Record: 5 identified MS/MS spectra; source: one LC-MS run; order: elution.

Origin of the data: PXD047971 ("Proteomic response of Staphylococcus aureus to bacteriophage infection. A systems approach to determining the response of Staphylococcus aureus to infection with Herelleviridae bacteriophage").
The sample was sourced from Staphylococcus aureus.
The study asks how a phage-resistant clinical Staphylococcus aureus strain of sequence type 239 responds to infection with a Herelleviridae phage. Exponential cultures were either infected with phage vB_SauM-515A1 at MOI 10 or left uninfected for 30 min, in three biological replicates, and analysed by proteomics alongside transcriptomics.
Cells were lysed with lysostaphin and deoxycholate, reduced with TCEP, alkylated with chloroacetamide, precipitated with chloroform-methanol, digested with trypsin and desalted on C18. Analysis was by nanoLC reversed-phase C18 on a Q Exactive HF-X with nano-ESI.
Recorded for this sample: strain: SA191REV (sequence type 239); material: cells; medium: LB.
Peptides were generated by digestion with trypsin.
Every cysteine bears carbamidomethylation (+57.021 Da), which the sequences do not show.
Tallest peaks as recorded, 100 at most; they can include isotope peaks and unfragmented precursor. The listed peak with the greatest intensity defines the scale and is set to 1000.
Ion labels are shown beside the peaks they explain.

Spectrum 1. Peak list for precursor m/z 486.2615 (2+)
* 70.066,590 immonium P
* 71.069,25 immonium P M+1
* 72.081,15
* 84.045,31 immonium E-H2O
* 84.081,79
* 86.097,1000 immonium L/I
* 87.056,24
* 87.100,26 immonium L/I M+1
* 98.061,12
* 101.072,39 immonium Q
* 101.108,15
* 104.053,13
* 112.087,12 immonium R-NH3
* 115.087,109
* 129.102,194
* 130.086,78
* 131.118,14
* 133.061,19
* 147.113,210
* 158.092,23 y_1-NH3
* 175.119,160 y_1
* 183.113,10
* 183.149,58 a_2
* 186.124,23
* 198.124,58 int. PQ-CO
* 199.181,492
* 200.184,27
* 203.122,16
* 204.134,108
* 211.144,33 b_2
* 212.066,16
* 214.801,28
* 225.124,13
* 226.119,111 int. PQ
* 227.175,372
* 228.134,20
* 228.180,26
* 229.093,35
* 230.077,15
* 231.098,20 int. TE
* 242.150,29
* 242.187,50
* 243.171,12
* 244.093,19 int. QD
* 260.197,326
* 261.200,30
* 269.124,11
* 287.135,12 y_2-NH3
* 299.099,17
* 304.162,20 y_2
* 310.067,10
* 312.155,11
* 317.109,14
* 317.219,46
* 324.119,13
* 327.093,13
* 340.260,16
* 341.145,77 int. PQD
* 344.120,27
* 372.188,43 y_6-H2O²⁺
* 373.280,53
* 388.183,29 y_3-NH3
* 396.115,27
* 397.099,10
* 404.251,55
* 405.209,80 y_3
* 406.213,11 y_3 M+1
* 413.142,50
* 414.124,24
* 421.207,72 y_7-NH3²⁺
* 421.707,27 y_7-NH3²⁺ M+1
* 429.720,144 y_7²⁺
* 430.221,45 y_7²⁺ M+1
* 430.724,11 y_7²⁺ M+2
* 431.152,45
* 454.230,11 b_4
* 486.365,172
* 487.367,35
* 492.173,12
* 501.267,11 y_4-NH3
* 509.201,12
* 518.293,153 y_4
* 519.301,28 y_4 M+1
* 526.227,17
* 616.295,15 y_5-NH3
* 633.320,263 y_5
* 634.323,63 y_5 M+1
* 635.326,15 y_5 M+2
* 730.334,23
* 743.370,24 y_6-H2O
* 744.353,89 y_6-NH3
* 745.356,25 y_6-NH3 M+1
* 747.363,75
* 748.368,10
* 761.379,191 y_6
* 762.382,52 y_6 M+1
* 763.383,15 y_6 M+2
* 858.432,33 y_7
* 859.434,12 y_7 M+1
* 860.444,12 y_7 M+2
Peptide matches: {"LPQDITER": "99%"}
Modifications: none; Chemical formula: C41H70N12O15; Bonds covered: 7 of 7; Protein match: Uracil phosphoribosyltransferase (upp, P67395); Location: 118-125

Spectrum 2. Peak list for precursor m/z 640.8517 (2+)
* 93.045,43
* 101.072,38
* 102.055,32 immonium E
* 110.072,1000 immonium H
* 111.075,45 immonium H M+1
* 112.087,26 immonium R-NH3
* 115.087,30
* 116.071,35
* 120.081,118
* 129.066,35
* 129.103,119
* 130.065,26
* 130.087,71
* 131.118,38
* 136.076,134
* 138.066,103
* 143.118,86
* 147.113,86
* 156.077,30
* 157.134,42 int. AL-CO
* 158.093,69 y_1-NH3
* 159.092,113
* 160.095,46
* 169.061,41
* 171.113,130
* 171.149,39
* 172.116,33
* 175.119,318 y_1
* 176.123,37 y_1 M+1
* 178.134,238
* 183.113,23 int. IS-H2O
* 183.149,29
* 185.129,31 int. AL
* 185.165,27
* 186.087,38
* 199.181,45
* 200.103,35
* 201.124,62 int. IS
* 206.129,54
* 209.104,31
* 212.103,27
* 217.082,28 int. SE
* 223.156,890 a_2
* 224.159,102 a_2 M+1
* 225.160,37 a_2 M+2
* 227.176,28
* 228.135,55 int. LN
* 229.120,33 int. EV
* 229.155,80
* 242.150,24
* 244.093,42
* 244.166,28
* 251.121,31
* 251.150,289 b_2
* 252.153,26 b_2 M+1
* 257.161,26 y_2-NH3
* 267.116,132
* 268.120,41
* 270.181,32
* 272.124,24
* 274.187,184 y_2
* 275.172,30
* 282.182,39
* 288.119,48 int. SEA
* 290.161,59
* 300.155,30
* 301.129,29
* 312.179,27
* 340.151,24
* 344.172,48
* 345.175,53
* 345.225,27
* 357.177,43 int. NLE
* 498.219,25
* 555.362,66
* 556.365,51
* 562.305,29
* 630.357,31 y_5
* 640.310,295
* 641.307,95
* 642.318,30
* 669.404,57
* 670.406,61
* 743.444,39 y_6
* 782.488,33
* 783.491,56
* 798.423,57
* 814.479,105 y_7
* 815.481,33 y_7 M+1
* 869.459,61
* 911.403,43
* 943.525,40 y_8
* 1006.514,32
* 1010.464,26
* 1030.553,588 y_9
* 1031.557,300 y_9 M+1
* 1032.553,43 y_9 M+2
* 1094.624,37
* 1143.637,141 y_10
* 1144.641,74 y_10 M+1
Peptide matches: {"HISEALNLEVR": "99%"}
Modifications: none; Chemical formula: C55H93N17O18; Bonds covered: 8 of 10

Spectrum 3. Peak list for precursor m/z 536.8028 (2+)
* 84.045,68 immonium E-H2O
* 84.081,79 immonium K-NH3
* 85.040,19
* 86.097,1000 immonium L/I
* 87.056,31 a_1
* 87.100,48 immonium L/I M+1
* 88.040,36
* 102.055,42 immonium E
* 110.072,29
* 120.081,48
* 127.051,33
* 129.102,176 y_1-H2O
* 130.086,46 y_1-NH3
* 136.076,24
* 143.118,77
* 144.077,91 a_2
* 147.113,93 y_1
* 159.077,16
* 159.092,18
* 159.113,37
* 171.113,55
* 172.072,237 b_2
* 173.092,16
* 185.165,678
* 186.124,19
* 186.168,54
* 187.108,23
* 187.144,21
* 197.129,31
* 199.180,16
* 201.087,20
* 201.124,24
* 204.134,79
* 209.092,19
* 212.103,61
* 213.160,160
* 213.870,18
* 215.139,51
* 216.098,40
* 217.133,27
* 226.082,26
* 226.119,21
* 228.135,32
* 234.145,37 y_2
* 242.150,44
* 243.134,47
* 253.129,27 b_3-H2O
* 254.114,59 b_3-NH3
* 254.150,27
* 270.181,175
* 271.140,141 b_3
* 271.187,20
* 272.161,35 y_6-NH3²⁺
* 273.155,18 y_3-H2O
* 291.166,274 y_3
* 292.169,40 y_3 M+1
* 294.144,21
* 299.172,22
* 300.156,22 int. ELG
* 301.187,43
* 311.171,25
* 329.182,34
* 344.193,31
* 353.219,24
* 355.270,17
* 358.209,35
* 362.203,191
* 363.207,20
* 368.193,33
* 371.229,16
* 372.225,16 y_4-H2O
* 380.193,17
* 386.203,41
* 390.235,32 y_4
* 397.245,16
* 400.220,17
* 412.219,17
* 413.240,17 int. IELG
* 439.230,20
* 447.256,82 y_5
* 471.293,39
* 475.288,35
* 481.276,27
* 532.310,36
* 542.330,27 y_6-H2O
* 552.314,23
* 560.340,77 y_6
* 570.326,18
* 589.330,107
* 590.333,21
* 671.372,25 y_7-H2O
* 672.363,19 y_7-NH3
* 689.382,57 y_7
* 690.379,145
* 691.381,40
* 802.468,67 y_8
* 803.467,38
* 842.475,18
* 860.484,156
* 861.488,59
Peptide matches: {"NGVIELGVGSK": "99%"}
Modifications: none; Chemical formula: C46H81N13O16; Bonds covered: 9 of 10; Protein match: Large ribosomal subunit protein bL25 (rplY, Q99WA2); Location: 58-68
Probable second peptide in the scan: VIGLTGGIASGK (2+), giving 204.13 (y_2) | 213.16 (b_2) | 270.18 (b_3) | 362.20 (y_4) | 475.29 (y_5) | 532.31 (y_6) | 589.33 (y_7) | 690.38 (y_8) | 803.47 (y_9) | 860.48 (y_10)

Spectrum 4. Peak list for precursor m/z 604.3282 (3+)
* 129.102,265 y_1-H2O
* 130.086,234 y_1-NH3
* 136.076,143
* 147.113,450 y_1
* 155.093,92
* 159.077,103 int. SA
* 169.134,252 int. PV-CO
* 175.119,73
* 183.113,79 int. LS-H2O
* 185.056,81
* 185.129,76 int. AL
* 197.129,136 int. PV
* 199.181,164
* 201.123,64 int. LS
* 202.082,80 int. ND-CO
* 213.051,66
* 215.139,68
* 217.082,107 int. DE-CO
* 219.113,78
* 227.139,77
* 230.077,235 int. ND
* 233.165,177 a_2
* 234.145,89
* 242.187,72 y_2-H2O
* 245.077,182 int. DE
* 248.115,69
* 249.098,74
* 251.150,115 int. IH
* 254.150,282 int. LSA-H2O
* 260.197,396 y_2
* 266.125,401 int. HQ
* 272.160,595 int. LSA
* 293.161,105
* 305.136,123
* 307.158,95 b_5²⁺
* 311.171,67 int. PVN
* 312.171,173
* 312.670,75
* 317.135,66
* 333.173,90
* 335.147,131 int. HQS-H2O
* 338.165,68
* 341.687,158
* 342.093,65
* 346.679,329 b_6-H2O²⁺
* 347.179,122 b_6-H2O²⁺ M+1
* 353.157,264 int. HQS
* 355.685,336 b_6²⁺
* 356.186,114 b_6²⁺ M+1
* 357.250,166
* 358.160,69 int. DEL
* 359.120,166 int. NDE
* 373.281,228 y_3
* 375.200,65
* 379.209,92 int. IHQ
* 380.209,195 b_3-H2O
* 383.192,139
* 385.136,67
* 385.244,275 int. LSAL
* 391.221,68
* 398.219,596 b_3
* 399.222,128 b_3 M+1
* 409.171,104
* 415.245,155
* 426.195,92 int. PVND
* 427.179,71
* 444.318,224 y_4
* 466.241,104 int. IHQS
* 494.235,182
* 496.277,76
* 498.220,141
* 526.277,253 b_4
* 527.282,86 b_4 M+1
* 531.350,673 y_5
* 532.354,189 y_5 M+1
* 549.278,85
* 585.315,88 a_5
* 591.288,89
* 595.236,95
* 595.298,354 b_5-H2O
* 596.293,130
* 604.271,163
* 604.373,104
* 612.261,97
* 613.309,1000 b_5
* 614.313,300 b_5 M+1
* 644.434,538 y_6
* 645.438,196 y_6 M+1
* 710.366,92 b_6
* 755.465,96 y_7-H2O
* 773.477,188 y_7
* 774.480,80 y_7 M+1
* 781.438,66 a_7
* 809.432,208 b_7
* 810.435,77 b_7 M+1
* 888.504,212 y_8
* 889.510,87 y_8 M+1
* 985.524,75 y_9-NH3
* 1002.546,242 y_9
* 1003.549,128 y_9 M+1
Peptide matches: {"FIHQSPVNDELSALIK": "99%"}
Modifications: none; Chemical formula: C82H131N21O25; Bonds covered: 13 of 15

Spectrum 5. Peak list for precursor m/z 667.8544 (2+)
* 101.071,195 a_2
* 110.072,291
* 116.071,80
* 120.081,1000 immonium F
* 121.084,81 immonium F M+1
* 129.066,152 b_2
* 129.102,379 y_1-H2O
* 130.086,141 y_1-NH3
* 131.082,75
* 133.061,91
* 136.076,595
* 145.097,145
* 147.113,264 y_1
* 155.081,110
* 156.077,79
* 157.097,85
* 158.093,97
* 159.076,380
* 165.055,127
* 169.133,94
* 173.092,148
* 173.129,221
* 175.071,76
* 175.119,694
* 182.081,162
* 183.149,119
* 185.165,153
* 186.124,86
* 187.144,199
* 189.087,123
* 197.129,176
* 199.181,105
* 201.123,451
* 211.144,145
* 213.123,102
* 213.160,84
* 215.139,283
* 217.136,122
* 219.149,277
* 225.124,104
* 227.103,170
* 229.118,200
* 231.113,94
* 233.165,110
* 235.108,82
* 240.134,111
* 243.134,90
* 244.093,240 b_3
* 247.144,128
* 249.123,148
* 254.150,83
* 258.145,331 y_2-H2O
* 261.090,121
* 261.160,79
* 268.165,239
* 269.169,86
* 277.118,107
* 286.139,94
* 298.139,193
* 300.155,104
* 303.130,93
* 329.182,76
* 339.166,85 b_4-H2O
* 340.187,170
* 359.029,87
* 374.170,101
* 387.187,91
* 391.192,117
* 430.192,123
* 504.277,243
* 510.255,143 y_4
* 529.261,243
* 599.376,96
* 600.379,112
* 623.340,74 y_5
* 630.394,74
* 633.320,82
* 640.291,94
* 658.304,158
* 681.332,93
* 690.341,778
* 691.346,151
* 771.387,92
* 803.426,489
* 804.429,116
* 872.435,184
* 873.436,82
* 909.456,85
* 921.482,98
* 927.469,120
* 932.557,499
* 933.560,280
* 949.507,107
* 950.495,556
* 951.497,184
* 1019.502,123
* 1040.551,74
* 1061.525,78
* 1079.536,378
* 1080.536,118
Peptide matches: {"GADIQNILSFEK": "98%"}
Modifications: none; Chemical formula: C59H95N15O20; Bonds covered: 5 of 11; Protein match: ATP-dependent DNA helicase PcrA (pcrA, P64318); Location: 257-268